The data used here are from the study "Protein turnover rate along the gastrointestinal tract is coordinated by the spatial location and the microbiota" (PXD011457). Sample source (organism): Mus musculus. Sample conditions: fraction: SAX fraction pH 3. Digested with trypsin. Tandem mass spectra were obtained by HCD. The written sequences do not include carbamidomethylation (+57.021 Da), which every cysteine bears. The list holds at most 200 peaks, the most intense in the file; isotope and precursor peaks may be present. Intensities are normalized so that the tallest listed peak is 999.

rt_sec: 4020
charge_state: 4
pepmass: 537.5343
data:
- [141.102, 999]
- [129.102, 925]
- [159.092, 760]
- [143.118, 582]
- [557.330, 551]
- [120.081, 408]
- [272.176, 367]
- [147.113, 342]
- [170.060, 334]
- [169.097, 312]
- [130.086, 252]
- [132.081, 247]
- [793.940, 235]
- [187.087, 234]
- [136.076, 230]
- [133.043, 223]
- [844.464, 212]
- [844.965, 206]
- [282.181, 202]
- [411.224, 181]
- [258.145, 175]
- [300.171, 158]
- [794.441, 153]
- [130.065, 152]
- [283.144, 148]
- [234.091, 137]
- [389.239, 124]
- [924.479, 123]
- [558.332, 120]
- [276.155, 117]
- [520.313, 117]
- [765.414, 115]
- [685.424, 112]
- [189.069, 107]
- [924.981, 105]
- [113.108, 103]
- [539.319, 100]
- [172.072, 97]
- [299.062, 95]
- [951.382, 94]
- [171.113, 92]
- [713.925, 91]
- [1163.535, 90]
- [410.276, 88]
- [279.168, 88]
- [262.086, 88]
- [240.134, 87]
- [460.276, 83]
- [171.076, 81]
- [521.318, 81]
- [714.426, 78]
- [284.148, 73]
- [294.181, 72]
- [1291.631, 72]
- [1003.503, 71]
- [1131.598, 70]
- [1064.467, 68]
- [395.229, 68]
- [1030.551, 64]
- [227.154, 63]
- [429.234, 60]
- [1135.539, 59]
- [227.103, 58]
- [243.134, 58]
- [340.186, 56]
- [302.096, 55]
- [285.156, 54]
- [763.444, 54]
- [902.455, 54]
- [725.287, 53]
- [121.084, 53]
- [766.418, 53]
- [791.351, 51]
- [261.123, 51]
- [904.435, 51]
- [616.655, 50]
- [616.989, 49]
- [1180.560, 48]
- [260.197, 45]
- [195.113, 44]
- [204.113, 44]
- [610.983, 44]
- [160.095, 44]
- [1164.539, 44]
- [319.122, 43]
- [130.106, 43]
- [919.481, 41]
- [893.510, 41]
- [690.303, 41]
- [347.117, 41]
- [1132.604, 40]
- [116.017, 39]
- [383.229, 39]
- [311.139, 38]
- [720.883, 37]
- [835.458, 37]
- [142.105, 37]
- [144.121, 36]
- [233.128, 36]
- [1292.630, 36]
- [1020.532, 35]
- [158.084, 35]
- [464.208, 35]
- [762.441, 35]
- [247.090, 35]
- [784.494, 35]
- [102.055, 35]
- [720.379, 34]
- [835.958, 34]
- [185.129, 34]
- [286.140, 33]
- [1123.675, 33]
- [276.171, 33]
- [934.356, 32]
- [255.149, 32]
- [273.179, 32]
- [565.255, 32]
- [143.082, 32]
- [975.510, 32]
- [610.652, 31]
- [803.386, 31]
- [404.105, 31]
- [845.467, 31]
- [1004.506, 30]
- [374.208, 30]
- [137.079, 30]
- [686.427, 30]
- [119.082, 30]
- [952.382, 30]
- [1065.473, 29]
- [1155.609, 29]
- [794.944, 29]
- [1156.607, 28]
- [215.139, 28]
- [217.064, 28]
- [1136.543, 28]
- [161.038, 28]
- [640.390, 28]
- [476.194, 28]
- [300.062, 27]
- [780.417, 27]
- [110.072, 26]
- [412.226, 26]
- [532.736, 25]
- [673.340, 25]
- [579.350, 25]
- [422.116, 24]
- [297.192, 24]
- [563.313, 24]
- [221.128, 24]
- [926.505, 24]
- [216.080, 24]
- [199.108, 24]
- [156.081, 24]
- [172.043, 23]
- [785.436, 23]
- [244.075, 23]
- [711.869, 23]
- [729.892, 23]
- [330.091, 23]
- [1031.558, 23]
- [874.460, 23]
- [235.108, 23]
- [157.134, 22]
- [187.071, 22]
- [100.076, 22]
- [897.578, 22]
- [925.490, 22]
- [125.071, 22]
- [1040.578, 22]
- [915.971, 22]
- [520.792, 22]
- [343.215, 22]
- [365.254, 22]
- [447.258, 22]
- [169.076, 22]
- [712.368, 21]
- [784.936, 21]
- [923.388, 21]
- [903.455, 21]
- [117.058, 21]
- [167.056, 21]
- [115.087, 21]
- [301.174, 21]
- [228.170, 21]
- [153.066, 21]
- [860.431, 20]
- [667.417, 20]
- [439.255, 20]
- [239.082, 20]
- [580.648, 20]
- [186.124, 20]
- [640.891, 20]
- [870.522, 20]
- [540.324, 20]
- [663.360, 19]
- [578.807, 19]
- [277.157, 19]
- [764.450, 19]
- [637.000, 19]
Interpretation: LWCTCFRPELVKPALEK
Certainty: high
Close rivals: nothing close
Mods: only the fixed ones | Precursor mass error: +0.6 ppm | From protein: Aldo-keto reductase family 1 member C13 (Akr1c13, Q8VC28) | Protein's organism: Mus musculus
Fragment assignments: 102.055 is Imm-E, 120.081 is Imm-F, 121.084 is Imm-F M+1, 129.102 is y1-H2O, 130.086 is y1-NH3, 130.106 is y1-H2O M+1, 133.043 is Imm-C(cam), 147.113 is y1, 159.092 is Imm-W, 160.095 is Imm-W M+1, 258.145 is y2-H2O, 272.176 is a2, 273.179 is a2 M+1, 276.155 is y2, 277.157 is y2 M+1, 279.168 is y5++, 282.181 is int. PAL, 297.192 is int. KPA, 300.171 is b2, 301.174 is b2 M+1, 340.186 is int. PEL, 343.215 is y6++, 389.239 is y3, 404.105 is int. CTC-H2O, 410.276 is int. KPAL, 411.224 is int. PALE, 412.226 is int. PALE M+1, 422.116 is int. CTC, 439.255 is int. PELV, 460.276 is y4, 464.208 is int. CFR, 539.319 is y5-H2O, 540.324 is y5-H2O M+1, 557.330 is y5, 558.332 is y5 M+1, 563.313 is y14+++, 565.255 is int. TCFR, 616.655 is y15+++, 616.989 is y15+++ M+1, 640.390 is y11++, 640.891 is y11++ M+1, 667.417 is y6-H2O, 685.424 is y6, 686.427 is y6 M+1, 713.925 is y12++, 714.426 is y12++ M+1, 784.494 is y7, 784.936 is y13-H2O++, 785.436 is y13-H2O++ M+1, 793.940 is y13++, 794.441 is y13++ M+1, 794.944 is y13++ M+2, 835.458 is y14-H2O++, 835.958 is y14-H2O++ M+1, 844.464 is y14++, 844.965 is y14++ M+1, 845.467 is y14++ M+2, 897.578 is y8, 915.971 is y15-NH3++, 924.479 is y15++, 924.981 is y15++ M+1, 925.490 is y15++ M+2, 1123.675 is y10